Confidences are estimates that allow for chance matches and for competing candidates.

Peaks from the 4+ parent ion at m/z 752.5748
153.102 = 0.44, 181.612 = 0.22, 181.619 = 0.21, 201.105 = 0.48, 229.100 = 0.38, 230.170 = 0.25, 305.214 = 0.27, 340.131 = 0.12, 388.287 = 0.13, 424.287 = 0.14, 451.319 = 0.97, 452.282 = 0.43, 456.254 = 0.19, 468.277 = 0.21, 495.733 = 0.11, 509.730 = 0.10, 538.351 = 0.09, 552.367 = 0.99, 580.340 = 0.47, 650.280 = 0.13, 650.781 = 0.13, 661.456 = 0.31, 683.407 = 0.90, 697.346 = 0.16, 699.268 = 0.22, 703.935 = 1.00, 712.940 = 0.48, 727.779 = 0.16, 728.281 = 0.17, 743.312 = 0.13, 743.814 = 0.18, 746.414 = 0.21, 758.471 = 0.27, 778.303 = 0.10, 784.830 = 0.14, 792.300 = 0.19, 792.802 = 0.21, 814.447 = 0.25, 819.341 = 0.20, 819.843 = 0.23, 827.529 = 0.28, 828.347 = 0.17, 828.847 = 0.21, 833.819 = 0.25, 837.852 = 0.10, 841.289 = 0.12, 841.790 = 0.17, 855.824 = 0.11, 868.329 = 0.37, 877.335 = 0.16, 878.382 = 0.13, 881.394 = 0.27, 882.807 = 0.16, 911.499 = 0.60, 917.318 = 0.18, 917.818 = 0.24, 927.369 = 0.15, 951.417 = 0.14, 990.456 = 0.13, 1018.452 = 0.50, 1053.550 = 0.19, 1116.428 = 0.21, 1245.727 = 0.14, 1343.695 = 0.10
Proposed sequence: [TMTpro]-YGGDS[Phospho]DHPS[Phospho]DGETSVQPMMTK[TMTpro], secure
PTMs: a TMTpro tag on the N-terminus, phosphorylation on S5, phosphorylation on S9 and a TMTpro tag on K21
Elemental formula: C107[13C]14H191N27[15N]4O49P2S2
Calculated mass: 3006.2675 Da
Mass error: +0.9 ppm
Cleavages seen: 9 of 20
Protein: Microprocessor complex subunit DGCR8 (DGCR8, Q8WYQ5)
Location: 267-287
Taxon: Homo sapiens
Precursor neutral mass: 3006.270 Da
Stretches of unproven order: G2-D4, S5-H7, P8-E12, T13-Q16
Fragment ions:
  305.214 tag ion
  451.319 y1
  456.254 y5^2+
  468.277 b1
  509.730 b7-98^2+
  552.367 y2
  683.407 y3
  697.346 b4
  699.268 b10-98^2+
  727.779 b11-98^2+
  728.281 b11-98^2+ isotope
  792.300 b12-98^2+
  792.802 b12-98^2+ isotope
  814.447 y4
  841.289 b12^2+
  841.790 b12^2+ isotope
  881.394 b6-98
  882.807 b13-18^2+
  911.499 y5
  1018.452 b7-98
  1116.428 b7

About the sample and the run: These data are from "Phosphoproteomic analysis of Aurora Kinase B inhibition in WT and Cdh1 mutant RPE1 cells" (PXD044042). Sample organism: Homo sapiens. Digestion of the proteins employed trypsin. The instrument in this experiment was Orbitrap Eclipse; ions were fragmented by HCD.